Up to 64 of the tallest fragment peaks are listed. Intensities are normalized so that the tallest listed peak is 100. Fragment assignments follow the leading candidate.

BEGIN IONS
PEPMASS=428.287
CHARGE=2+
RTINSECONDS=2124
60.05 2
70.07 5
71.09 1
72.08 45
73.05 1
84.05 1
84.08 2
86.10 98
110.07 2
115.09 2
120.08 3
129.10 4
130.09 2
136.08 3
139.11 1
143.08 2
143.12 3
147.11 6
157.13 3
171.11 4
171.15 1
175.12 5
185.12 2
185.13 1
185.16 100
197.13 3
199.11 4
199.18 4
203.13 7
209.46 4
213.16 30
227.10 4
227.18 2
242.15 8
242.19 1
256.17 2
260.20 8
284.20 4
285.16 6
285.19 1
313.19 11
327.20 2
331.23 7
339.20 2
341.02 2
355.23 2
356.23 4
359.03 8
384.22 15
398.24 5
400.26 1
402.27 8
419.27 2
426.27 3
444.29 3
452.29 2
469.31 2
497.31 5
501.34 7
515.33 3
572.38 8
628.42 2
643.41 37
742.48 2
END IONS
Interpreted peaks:
* 72.08 = V immonium
* 84.08 = K-NH3 immonium
* 86.10 = L/I immonium
* 115.09 = internal AA-CO
* 129.10 = y1-H2O
* 130.09 = y1-NH3
* 143.08 = internal AA
* 143.12 = internal VA-CO
* 147.11 = y1
* 157.13 = internal AL-CO
* 171.11 = internal VA
* 185.13 = internal AL
* 185.16 = a2
* 213.16 = b2
* 242.15 = internal VAA
* 242.19 = y2-H2O
* 256.17 = internal AAL
* 260.20 = y2
* 284.20 = b3
* 313.19 = internal AAVA
* 331.23 = y3
* 355.23 = b4
* 402.27 = y4
* 501.34 = y5
* 572.38 = y6
* 643.41 = y7
* 742.48 = y8
Possible identities:
1. LVAAVAALK - near certain
Modifications: none
Molecular formula: C40H74N10O10
Calculated mass: 854.5589 Da
Intensity explained: 77%
From protein: NADP-dependent succinate-semialdehyde dehydrogenase I (gabD3, Q0K100)

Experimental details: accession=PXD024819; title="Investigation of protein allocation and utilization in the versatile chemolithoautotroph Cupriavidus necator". The sample originates from Cupriavidus necator H16. Recorded for this sample: strain: H16 (DSM 428); genome: GCA_000009285.2; material: whole cells; setting: chemostat steady state; medium: minimal medium, ammonium limitation (fructose carbon source); dilution rate: 0.20 per hour. Enzyme: trypsin. The spectra come from Q Exactive HF, and fragmentation was by HCD.